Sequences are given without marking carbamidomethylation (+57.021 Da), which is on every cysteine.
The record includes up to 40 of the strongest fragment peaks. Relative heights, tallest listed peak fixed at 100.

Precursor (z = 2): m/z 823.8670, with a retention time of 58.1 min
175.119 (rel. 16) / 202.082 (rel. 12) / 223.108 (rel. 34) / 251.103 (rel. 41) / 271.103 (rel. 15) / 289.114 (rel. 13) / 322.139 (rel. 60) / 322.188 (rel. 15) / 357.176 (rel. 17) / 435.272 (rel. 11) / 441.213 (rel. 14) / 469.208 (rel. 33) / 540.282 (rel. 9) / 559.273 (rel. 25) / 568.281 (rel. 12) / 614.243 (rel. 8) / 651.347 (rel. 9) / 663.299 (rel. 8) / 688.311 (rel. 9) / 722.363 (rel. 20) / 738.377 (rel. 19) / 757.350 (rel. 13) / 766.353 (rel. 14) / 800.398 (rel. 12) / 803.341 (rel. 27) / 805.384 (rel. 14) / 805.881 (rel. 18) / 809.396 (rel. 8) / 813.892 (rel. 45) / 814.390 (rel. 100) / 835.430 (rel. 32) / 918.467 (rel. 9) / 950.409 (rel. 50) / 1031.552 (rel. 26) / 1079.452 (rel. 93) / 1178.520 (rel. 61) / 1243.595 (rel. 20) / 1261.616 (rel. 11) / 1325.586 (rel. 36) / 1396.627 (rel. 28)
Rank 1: SYAFVEFDEPEDAK
Conf.: 0.99
Modifications: none
Elemental formula: C75H103N15O27
Calculated monoisotopic mass: 1645.7148 Da
Share of listed intensity explained: 53%
Cleavages seen: 8 of 13
Protein match: Uncharacterized RNA-binding protein C428.12c (SPBC428.12c, O94359)
Protein positions: 47-60
Precursor neutral mass: 1645.719 Da
Order not shown by the fragments: S1-Y2, P10-K14
Ion assignments:
ion	m/z
y5	559.273
y6	688.311
y7	803.341
y8	950.409
y9	1079.452
y10	1178.520
y11	1325.586
y11++	663.299
y12	1396.627
b2	251.103
b3	322.139
b4	469.208
b5	568.281
a2	223.108
a4	441.213
a5	540.282

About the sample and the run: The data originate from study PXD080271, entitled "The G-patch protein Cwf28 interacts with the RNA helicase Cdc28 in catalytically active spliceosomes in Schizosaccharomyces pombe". Organism of origin: Schizosaccharomyces pombe. Tandem affinity purification of Cwf28-TAP complexes; DTT reduction, iodoacetamide alkylation, overnight trypsin digestion, C18 microtip cleanup; nanoLC C18 60-min gradient on Orbitrap Elite, DDA Top15 HCD; technical duplicates; MaxQuant iBAQ. Recorded for this sample: strain: h- cwf28-TAP::KanMX4; genotype: Cwf28 C-terminally TAP-tagged; material: tandem affinity purification eluate from cells; treatment: bait: Cwf28-TAP; medium: YE + 5S, 32 °C; extract: tandem affinity purification, tryptic digest. The proteins had been digested by trypsin. Tandem mass spectra were obtained on LTQ Orbitrap Elite by means of HCD fragmentation.